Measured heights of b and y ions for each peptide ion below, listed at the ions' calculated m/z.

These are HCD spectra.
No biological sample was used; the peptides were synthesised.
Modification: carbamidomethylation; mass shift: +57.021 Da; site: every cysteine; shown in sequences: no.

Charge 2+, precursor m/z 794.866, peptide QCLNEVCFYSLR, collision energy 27
(175.1190,10%) y1
(288.2030,7%) y2
(289.0965,31%) b2
(375.2350,29%) y3
(402.1806,12%) b3
(516.2235,4%) b4
(538.2984,22%) y4
(594.2793,2%) y9^2
(645.2661,5%) b5
(650.8214,2%) y10^2
(685.3668,27%) y5
(730.8367,2%) y11^2
(744.3345,4%) b6
(845.3975,100%) y6
(944.4658,56%) y7
(1073.5084,30%) y8
(1187.5514,52%) y9
(1300.6354,40%) y10
(1460.6661,4%) y11

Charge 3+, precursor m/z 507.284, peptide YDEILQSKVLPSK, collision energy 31
(147.1128,26%) y1
(234.1448,14%) y2
(279.0975,64%) b2
(331.1976,100%) y3
(336.2262,2%) y6^2
(379.7422,4%) y7^2
(408.1401,23%) b3
(443.7715,15%) y8^2
(444.2816,26%) y4
(500.3135,79%) y9^2
(521.2242,5%) b4
(543.3501,14%) y5
(556.8555,43%) y10^2
(621.3768,74%) y11^2
(634.3083,1%) b5
(671.4450,7%) y6
(678.8903,99%) y12^2
(758.4771,36%) y7
(886.5356,27%) y8
(999.6197,21%) y9
(1076.5623,1%) b9
(1112.7037,3%) y10
(1189.6464,1%) b10

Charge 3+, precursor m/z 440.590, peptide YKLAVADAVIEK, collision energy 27
(147.1128,25%) y1
(244.6576,7%) y4^2
(276.1554,39%) y2
(280.1761,4%) y5^2
(288.1812,3%) b5^2
(292.1656,14%) b2
(323.6998,1%) b6^2
(337.6896,1%) y6^2
(373.2082,6%) y7^2
(381.2133,17%) b7^2
(389.2395,100%) y3
(405.2496,5%) b3
(416.7318,3%) b8^2
(476.2867,37%) b4
(488.3079,61%) y4
(559.3450,69%) y5
(575.3552,41%) b5
(578.8505,5%) y11^2
(646.3923,12%) b6
(674.3719,96%) y6
(745.4091,56%) y7
(761.4192,25%) b7
(832.4564,19%) b8
(844.4775,2%) y8
(915.5146,2%) y9
(931.5247,3%) b9

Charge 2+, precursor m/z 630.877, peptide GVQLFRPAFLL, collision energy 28
(132.1019,24%) y1
(157.0972,35%) b2
(245.1860,57%) y2
(285.1557,73%) b3
(398.2398,19%) b4
(508.7874,26%) b9^2
(560.3442,21%) y5
(565.3295,26%) b10^2
(701.4093,35%) b6
(716.4454,35%) y6
(863.5138,60%) y7
(869.4992,21%) b8
(976.5978,65%) y8
(1016.5676,100%) b9
(1104.6564,22%) y9

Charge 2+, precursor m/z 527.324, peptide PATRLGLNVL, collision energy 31
(132.1019,10%) y1
(169.0972,8%) b2
(231.1703,8%) y2
(298.6794,1%) b6^2
(355.2214,8%) b7^2
(412.2429,89%) b8^2
(426.2459,4%) b4
(461.7771,10%) b9^2
(539.3300,2%) b5
(596.3515,5%) b6
(709.4355,25%) b7
(784.5040,1%) y7
(823.4785,100%) b8
(885.5516,15%) y8
(922.5469,12%) b9
(956.5887,14%) y9

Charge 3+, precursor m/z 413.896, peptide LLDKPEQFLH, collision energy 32
(156.0768,100%) y1
(227.1754,4%) b2
(269.1608,18%) y2
(385.6952,23%) y6^2
(416.2292,12%) y3
(449.7427,15%) y7^2
(507.2562,7%) y8^2
(544.2878,10%) y4
(563.7982,7%) y9^2
(673.3304,11%) y5
(770.3832,76%) y6
(898.4781,3%) y7
(971.5197,2%) b8

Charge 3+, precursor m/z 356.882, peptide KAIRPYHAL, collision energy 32
(132.1019,100%) y1
(203.1390,55%) y2
(300.6606,2%) y5^2
(313.2234,7%) b3
(340.1979,18%) y3
(365.2239,9%) b6^2
(378.7112,6%) y6^2
(433.7534,33%) b7^2
(435.2532,12%) y7^2
(469.3245,6%) b4
(470.7718,34%) y8^2
(566.3773,3%) b5
(600.3140,10%) y5
(729.4406,24%) b6
(756.4152,22%) y6
(869.4992,4%) y7

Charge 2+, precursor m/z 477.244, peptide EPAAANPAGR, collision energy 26
(227.1026,3%) b2
(232.1404,8%) y2
(257.6403,3%) y5^2
(293.1588,2%) y6^2
(303.1775,4%) y3
(328.6774,3%) y7^2
(364.1959,8%) y8^2
(369.1768,2%) b4
(400.2303,100%) y4
(412.7223,14%) y9^2
(440.2140,2%) b5
(514.2732,83%) y5
(585.3104,83%) y6
(656.3475,23%) y7
(727.3846,37%) y8

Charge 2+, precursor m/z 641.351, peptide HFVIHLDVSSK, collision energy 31
(147.1128,11%) y1
(234.1448,19%) y2
(285.1346,100%) b2
(317.6766,5%) b5^2
(321.1768,26%) y3
(374.2187,2%) b6^2
(384.2030,33%) b3
(393.2112,3%) y7^2
(420.2453,26%) y4
(431.7321,33%) b7^2
(449.7533,5%) y8^2
(481.2664,10%) b8^2
(497.2871,21%) b4
(499.2875,1%) y9^2
(524.7823,9%) b9^2
(535.2722,19%) y5
(568.2984,2%) b10^2
(572.8217,21%) y10^2
(634.3460,11%) b5
(648.3563,21%) y6
(747.4301,8%) b6
(785.4152,41%) y7
(862.4570,19%) b7
(898.4993,38%) y8
(961.5254,10%) b8
(997.5677,74%) y9
(1048.5575,4%) b9
(1135.5895,2%) b10
(1144.6361,30%) y10

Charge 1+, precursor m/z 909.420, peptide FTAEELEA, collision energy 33
(219.0975,12%) y2
(249.1234,60%) b2
(320.1605,29%) b3
(332.1816,8%) y3
(449.2031,100%) b4
(578.2457,77%) b5
(691.3297,26%) b6
(820.3723,11%) b7

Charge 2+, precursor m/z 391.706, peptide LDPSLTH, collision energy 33
(156.0768,100%) y1
(229.1183,9%) b2
(257.1244,27%) y2
(277.6503,24%) y5^2
(370.2085,6%) y3
(457.2405,27%) y4
(554.2933,19%) y5

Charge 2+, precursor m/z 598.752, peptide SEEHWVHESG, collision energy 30
(163.0713,12%) y2
(217.0819,36%) b2
(292.1139,10%) y3
(346.1245,5%) b3
(426.1934,22%) y7^2
(429.1729,42%) y4
(453.1987,100%) b7^2
(483.1834,28%) b4
(490.7147,19%) y8^2
(517.7200,91%) b8^2
(528.2413,15%) y5
(555.2360,5%) y9^2
(561.2360,32%) b9^2
(669.2627,29%) b5
(714.3206,22%) y6
(768.3311,43%) b6
(851.3795,13%) y7
(905.3900,27%) b7
(980.4221,9%) y8
(1034.4326,4%) b8

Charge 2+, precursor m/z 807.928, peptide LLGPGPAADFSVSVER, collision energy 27
(175.1190,2%) y1
(227.1754,3%) b2
(284.1969,2%) b3
(304.1616,1%) y2
(438.2711,3%) b5
(490.2620,5%) y4
(589.2960,14%) y11^2
(606.3610,1%) b7
(617.8068,6%) y12^2
(666.3331,70%) y13^2
(676.3624,5%) y6
(694.8439,100%) y14^2
(751.3859,7%) y15^2
(823.4308,8%) y7
(938.4578,11%) y8
(1009.4949,10%) y9
(1080.5320,3%) y10
(1177.5848,12%) y11
(1234.6062,7%) y12
(1331.6591,3%) y13
(1388.6804,6%) y14